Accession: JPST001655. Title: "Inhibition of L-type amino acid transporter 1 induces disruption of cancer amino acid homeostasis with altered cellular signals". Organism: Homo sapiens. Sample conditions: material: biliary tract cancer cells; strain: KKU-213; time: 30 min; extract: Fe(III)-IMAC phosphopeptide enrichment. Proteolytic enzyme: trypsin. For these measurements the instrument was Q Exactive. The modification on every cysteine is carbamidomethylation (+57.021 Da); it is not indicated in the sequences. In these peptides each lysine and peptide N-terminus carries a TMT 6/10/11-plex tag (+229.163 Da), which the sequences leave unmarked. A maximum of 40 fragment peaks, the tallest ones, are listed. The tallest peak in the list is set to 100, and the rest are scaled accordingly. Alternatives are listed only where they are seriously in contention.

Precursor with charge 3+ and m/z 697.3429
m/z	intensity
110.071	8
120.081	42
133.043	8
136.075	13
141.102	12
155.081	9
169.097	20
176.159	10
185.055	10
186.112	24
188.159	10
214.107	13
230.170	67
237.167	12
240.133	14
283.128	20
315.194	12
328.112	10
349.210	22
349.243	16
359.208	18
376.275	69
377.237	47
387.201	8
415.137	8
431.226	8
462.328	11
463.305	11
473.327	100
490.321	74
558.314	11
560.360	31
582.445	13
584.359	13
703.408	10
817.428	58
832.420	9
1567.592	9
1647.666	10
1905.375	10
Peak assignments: 376.275 y1, 473.327 y2, 237.167 y2(2+), 832.420 y5, 377.237 b1, 490.321 b2, 817.428 b5, 584.359 y3-H2O, 349.243 a1, 462.328 a2, 328.112 internal PDD, 120.081 immonium F, 230.170 intact tag
Candidate sequences:
- FIPDDIT[Phospho]FDDEPK (0.99)
Modifications: phosphorylation on T7
Elemental formula: C87[13C]8H143N16[15N]2O32P
Precursor error: +0.3 ppm
Cleavages seen: 6 of 12
Organism: Homo sapiens
Order not fixed by the main ion series: P3-D5, I6-F8, D9-E11